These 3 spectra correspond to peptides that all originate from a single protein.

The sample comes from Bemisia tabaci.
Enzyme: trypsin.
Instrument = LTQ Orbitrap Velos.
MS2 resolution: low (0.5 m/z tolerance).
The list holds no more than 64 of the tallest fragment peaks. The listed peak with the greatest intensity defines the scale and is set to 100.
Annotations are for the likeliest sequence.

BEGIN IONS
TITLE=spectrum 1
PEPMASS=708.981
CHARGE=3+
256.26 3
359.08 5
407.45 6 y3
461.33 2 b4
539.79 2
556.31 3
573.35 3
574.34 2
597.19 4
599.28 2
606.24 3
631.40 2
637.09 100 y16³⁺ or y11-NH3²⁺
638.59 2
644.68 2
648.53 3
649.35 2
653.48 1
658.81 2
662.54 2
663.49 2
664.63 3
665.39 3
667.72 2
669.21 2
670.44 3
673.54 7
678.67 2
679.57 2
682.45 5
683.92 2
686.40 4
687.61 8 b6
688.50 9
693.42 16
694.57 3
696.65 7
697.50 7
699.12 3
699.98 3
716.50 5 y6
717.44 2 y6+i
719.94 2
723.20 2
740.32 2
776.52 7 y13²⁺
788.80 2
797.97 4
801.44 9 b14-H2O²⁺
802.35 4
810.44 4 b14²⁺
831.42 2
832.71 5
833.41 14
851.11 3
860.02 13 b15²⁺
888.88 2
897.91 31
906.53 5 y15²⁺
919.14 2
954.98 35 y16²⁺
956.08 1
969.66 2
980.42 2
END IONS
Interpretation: DTPFLLC(+45.99)HGDC(+45.99)DPIVPYK
ID confidence: almost certain
Close rivals: nothing close

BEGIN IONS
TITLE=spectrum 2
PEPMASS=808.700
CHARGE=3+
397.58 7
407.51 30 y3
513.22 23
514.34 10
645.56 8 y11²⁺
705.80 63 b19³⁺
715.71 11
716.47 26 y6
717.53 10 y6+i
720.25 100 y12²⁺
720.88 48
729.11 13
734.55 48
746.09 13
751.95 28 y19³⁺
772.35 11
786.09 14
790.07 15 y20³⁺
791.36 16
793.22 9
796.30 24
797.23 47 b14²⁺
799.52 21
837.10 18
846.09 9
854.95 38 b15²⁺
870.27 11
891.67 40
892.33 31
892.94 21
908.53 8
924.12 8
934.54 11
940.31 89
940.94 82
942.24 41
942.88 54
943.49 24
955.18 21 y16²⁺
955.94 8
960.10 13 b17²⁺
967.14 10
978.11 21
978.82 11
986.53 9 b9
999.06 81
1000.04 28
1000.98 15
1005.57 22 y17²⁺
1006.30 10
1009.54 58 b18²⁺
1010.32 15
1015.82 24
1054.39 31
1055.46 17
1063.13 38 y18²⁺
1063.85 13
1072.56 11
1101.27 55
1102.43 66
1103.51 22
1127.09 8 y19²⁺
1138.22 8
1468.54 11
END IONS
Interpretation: GNKDTPFLLC(+45.99)HGDC(+45.99)DPIVPYK
ID confidence: almost certain
Close rivals: nothing close

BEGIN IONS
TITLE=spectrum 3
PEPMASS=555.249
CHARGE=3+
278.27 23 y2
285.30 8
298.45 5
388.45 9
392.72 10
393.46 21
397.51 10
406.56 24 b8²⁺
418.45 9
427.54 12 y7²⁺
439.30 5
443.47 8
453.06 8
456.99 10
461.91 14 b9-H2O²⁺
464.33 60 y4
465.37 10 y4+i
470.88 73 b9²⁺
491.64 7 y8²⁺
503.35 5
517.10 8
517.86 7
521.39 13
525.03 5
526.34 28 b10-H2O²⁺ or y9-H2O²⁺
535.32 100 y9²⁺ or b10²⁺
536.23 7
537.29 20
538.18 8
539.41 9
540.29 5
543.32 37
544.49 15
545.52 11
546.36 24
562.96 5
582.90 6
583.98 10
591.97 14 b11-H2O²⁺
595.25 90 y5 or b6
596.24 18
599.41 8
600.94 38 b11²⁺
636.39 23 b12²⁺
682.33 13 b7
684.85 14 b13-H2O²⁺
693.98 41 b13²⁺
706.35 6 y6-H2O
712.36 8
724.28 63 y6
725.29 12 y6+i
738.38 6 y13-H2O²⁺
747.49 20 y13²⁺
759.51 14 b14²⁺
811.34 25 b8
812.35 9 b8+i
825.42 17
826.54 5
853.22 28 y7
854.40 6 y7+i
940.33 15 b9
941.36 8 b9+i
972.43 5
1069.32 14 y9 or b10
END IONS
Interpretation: GLLHSSSEEEMADMK
ID confidence: almost certain
Close rivals: nothing close

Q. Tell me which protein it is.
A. palmitoyl-protein hydrolase (BEMITA_LOCUS916, A0A9N9ZZL9).

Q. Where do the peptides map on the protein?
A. GNKDTPFLLCHGDCDPIVPYK (152-172), DTPFLLCHGDCDPIVPYK (155-172), GLLHSSSEEEMADMK (195-209).

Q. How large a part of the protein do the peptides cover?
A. In residues: 36 of 219, or 16%.